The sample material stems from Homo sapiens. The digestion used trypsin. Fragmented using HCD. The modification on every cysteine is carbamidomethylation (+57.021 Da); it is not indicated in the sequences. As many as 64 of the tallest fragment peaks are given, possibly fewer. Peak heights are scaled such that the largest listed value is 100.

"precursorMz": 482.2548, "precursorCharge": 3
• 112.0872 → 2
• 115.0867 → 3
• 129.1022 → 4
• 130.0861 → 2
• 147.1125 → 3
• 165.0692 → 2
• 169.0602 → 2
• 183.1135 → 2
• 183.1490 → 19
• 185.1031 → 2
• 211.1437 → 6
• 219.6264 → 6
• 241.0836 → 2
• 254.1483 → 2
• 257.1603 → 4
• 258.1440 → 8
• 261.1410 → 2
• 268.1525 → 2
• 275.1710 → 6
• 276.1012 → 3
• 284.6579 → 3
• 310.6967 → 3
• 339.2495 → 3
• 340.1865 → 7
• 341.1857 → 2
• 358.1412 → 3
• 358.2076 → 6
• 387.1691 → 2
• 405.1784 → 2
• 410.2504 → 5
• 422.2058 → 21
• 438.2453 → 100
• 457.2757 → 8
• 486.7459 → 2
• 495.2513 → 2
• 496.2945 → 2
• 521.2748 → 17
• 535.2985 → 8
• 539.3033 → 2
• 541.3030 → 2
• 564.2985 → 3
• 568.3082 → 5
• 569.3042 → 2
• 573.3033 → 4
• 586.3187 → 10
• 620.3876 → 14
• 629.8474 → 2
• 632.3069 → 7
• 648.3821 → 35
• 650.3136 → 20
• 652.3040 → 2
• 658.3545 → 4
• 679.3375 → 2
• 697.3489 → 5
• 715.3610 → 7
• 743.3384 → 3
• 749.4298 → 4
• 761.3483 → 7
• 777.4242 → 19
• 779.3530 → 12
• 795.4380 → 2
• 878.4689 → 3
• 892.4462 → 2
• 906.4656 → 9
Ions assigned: 147.1125: y1; 275.1710: y2; 422.2058: y3; 521.2748: y4; 261.1410: y4++; 650.3136: y5; 779.3530: y6; 892.4462: y7; 495.2513: y8++; 573.3033: y9++; 629.8474: y10++; 658.3545: y11++; 795.4380: b7; 129.1022: y1-H2O; 130.0861: y1-NH3; 257.1603: y2-H2O; 258.1440: y2-NH3; 358.2076: y3-CH4SO; 405.1784: y3-NH3; 457.2757: y4-CH4SO; 586.3187: y5-CH4SO; 632.3069: y5-H2O; 715.3610: y6-CH4SO; 761.3483: y6-H2O; 541.3030: y9-CH4SO++; 564.2985: y9-H2O++; 169.0602: b2-H2O; 438.2453: b4-H2O; 219.6264: b4-H2O++; 535.2985: b5-H2O; 268.1525: b5-H2O++; 648.3821: b6-H2O; 777.4242: b7-H2O; 906.4656: b8-H2O; 183.1490: internal-PL-CO; 211.1437: internal-PL; 276.1012: internal-M(+15.99)Q; 340.1865: internal-PLE; 112.0872: R-NH3 immonium
Proposed peptides:
1) EGLRPLEEVM(+15.99)QK | near certain
PTMs: oxidation on M10; Formula: C61H105N17O21S; Calculated mass: 1443.7392 Da; Share of listed intensity explained: 83%; Protein: tRNA-dihydrouridine(20) synthase [NAD(P)+]-like (DUS2, Q9NX74); Organism: Homo sapiens; Observed mass: 1443.743 Da; Order taken from the database: none